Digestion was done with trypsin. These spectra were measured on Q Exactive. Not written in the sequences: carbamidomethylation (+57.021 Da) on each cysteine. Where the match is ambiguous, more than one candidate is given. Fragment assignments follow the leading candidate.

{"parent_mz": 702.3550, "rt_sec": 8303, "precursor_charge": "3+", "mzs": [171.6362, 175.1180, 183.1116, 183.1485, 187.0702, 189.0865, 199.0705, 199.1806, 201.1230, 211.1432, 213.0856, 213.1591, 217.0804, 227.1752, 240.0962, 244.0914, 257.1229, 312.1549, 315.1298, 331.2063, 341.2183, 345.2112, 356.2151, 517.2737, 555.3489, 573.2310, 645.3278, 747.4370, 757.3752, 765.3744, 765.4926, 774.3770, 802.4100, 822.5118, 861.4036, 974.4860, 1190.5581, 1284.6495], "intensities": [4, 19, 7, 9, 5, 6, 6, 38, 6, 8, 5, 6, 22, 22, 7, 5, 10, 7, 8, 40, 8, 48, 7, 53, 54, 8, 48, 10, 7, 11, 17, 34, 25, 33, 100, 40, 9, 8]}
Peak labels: 175.1180 y1 | 331.2063 y3 | 517.2737 y5 | 645.3278 y6 | 774.3770 y7 | 861.4036 y8 | 974.4860 y9 | 1190.5581 y11 | 213.1591 b2 | 341.2183 b3 | 802.4100 b7 | 183.1116 internal IS-H2O | 187.0702 internal EG | 189.0865 internal SE-CO | 199.0705 internal SE-H2O | 201.1230 internal IS | 217.0804 internal SE | 244.0914 internal GEG | 257.1229 internal QQ | 315.1298 internal QEG
Hits:
1) VLQQEGFISEISEQGEGVR (high, 99%)
Formula: C90H145N25O33
Calculated mass: 2104.0437 Da
Precursor error: -0.2 ppm
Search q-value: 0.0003
Neutral mass: 2104.043 Da